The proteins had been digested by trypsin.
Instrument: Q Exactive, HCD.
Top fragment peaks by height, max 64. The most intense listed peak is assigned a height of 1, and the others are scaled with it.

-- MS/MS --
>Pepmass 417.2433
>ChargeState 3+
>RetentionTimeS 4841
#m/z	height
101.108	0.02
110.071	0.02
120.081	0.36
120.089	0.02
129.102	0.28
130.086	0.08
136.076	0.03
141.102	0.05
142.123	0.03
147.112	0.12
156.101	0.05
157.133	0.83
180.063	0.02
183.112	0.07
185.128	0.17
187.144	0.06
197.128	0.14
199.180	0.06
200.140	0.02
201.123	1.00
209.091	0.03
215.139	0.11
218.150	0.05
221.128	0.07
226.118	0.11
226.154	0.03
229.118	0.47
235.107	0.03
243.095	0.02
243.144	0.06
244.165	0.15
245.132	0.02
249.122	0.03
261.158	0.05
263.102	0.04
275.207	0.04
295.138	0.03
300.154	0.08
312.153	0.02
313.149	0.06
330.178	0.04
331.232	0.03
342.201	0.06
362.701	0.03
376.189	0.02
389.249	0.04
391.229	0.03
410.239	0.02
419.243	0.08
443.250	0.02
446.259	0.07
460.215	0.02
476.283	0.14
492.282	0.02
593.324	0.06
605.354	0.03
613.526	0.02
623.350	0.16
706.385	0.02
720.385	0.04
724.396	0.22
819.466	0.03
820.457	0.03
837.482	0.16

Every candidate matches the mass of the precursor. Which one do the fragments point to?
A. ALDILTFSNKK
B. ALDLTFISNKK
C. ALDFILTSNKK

ALDILTFSNKK, labeled A. b and y ions that find a matching peak: 11 for A, 8 for B and 6 for C.

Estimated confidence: near certain, 99%
Peak annotations:
ion	m/z
internal-LD-CO	201.123
a2	157.133
internal-LD	229.118
immonium F	120.081
y1-H2O	129.102
y6	724.396
b2	185.128
y5	623.350
y7	837.482
y4	476.283
internal-LT-H2O	197.128
y1	147.112
internal-LT	215.139
b3	300.154
y7²⁺	419.243
y1-NH3	130.086
internal-TF-CO	221.128
internal-LDI	342.201
internal-LT-CO	187.144
internal-NK	243.144
y2	275.207
internal-SNK	330.178
y3	389.249
y7-NH3	820.457
y6²⁺	362.701
internal-FS	235.107
internal-TF	249.122
y7-H2O	819.466
y6-H2O	706.385
y7-H2O²⁺	410.239
internal-DILT	443.250
immonium K	101.108